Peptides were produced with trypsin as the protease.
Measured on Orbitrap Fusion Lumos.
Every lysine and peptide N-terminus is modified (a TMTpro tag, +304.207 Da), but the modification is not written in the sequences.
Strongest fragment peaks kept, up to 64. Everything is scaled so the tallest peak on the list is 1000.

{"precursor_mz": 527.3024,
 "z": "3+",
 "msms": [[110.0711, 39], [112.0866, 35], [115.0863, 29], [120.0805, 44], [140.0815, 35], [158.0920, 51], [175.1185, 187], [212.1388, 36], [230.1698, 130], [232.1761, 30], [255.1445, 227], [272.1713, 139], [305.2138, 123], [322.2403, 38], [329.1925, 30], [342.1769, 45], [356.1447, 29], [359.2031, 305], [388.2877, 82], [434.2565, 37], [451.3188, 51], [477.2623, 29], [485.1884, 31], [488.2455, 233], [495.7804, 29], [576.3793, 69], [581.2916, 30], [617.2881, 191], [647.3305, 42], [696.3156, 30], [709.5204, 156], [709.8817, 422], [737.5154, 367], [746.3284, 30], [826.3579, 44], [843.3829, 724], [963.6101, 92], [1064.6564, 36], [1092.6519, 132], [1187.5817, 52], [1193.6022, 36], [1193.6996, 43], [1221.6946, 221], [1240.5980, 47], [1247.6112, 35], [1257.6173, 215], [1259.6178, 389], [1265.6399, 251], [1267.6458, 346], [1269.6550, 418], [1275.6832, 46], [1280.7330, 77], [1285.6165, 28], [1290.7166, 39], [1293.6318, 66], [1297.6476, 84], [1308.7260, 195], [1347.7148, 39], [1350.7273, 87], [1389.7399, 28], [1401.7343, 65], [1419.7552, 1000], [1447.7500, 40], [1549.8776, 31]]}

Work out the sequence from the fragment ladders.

A neutral mass of 1578.885 Da follows from the precursor at m/z 527.3024 with charge 3+.

With water plus a proton (19.018) as the starting point, the y ladder from the C-terminus reads:
y1 175.1185: +156.1007 = R
y2 272.1713: +97.0528 = P
y3 359.2031: +87.0318 = S
y4 488.2455: +129.0424 = E
y5 617.2881: +129.0426 = E
y6 746.3284: +129.0403 = E
y7 843.3829: +97.0545 = P
From the final y ion to the whole peptide (MH+): 736.51 = K(+304.21) with the terminal +304.21

The b-ion series, read from the N-terminus, with a start of 1.007 (one proton):
b1 737.5154: +736.5081 = K(+304.21) with the terminal +304.21
b3 963.6101: +226.0947 = tentatively E + P, order unknown
b4 1092.6519: +129.0418 = E
b5 1221.6946: +129.0427 = E
b6 1308.7260: +87.0314 = S
The gap from the last b ion to the whole peptide (MH+, less water) is 253.16, which corresponds to tentatively P + R, order unknown

The peptide comes out as KPEEESPR, calculated mass 1578.886 Da.

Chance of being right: 99%
Annotated peaks: [(112.0866, "Imm-R-NH3"), (158.0920, "y1-NH3"), (175.1185, "y1"), (255.1445, "y2-NH3"), (272.1713, "y2"), (305.2138, "whole tag"), (342.1769, "y3-NH3"), (356.1447, "internal-PEE"), (359.2031, "y3"), (485.1884, "internal-PEEE"), (488.2455, "y4"), (617.2881, "y5"), (709.5204, "a1"), (737.5154, "b1"), (746.3284, "y6"), (826.3579, "y7-NH3"), (843.3829, "y7"), (963.6101, "b3"), (1064.6564, "a4"), (1092.6519, "b4"), (1193.6996, "a5"), (1221.6946, "b5"), (1280.7330, "a6"), (1290.7166, "b6-H2O"), (1308.7260, "b6")]